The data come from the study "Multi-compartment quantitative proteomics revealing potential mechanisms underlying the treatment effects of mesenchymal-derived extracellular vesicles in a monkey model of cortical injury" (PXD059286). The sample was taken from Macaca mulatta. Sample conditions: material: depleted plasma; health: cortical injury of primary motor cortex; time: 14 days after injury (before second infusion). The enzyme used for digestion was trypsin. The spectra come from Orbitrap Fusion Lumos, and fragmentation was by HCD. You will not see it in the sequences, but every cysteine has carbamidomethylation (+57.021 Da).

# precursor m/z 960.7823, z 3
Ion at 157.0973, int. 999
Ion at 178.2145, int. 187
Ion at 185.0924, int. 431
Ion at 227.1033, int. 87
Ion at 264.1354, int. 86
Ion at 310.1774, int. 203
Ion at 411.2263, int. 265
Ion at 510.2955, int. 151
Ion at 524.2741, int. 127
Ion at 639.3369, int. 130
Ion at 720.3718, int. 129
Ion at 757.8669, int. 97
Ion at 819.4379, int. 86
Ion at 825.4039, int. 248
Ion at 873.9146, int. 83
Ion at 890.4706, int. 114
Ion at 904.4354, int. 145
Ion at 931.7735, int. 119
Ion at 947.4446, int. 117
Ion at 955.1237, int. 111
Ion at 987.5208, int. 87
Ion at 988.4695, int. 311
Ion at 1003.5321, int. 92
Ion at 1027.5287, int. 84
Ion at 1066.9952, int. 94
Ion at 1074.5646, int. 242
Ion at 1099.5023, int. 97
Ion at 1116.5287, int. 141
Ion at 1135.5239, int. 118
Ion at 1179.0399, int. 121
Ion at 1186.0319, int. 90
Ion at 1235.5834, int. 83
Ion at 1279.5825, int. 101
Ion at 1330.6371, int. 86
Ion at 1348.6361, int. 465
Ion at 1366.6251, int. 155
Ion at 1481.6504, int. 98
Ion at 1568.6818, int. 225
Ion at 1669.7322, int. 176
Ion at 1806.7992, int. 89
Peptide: SPPEISHGVVAHTSDSYQYGEEVTYK [almost certain]
Monoisotopic mass: 2879.3250 Da; Bonds covered: 19 of 25; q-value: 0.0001; Precursor neutral mass: 2879.325 Da; Residues whose order the peaks leave open: P3-I5, G8-V10, G20-E21, Y25-K26
Fragment matches:
Ion at 157.0973, int. 999 = a2
Ion at 178.2145, int. 187 = unknown
Ion at 185.0924, int. 431 = b2
Ion at 227.1033, int. 87 = internal PE
Ion at 264.1354, int. 86 = b3-H2O
Ion at 310.1774, int. 203 = y2
Ion at 411.2263, int. 265 = y3
Ion at 510.2955, int. 151 = y4
Ion at 524.2741, int. 127 = b5
Ion at 639.3369, int. 130 = y5
Ion at 720.3718, int. 129 = unknown
Ion at 757.8669, int. 97 = b15 2+
Ion at 819.4379, int. 86 = unknown
Ion at 825.4039, int. 248 = y7
Ion at 873.9146, int. 83 = b17-H2O 2+
Ion at 890.4706, int. 114 = unknown
Ion at 904.4354, int. 145 = unknown
Ion at 931.7735, int. 119 = y25 3+
Ion at 947.4446, int. 117 = unknown
Ion at 955.1237, int. 111 = unknown
Ion at 987.5208, int. 87 = unknown
Ion at 988.4695, int. 311 = y8
Ion at 1003.5321, int. 92 = b10
Ion at 1027.5287, int. 84 = unknown
Ion at 1066.9952, int. 94 = y19 2+
Ion at 1074.5646, int. 242 = b11
Ion at 1099.5023, int. 97 = y9-NH3
Ion at 1116.5287, int. 141 = y9
Ion at 1135.5239, int. 118 = y20 2+
Ion at 1179.0399, int. 121 = y21 2+
Ion at 1186.0319, int. 90 = b22 2+
Ion at 1235.5834, int. 83 = unknown
Ion at 1279.5825, int. 101 = y10
Ion at 1330.6371, int. 86 = unknown
Ion at 1348.6361, int. 465 = y24 2+
Ion at 1366.6251, int. 155 = y11
Ion at 1481.6504, int. 98 = y12
Ion at 1568.6818, int. 225 = y13
Ion at 1669.7322, int. 176 = y14
Ion at 1806.7992, int. 89 = y15